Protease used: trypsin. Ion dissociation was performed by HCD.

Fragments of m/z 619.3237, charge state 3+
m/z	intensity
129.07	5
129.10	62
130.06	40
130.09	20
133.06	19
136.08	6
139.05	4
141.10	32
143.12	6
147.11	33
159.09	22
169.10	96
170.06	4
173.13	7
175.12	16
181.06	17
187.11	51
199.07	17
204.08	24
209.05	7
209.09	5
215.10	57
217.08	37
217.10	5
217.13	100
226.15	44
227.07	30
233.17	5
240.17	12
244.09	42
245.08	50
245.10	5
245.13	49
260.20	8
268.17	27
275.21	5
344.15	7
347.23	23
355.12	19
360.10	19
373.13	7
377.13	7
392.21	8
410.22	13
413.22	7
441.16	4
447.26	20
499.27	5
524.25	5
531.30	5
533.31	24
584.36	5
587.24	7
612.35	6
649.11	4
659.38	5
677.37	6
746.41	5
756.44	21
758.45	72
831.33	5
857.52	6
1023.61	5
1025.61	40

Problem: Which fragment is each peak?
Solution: 147.11 -> y1+ +K; 260.20 -> y2+ +I; 347.23 -> y3+ +S; 533.31 -> y4+ +W; 758.45 -> y6+ +PK; 857.52 -> y7+ +V; 1025.61 -> y9+ +PA; 215.10 -> b2+ +VD; 344.15 -> b3+ +E; 587.24 -> b5+ +DQ; 129.10 -> y1-H2O+; 130.09 -> y1-NH3+; 441.16 -> b4-H2O+; 187.11 -> a2+; 268.17 -> internal-PAV; 355.12 -> internal-EDQ-H2O; 360.10 -> internal-DED; 373.13 -> internal-EDQ; 413.22 -> internal-PFPA; 499.27 -> internal-PKWS; 612.35 -> internal-PKWSI; 159.09 -> imm W

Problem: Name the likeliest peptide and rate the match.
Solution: {"VDEDQPFPAVPKWSIK": 0.99}

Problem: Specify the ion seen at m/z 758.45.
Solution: m/z: 758.45 | Ion: y6+ | Description: the last 6 residues (PKWSIK), charge 1+

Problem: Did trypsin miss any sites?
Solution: Count: 1. Location: after K12.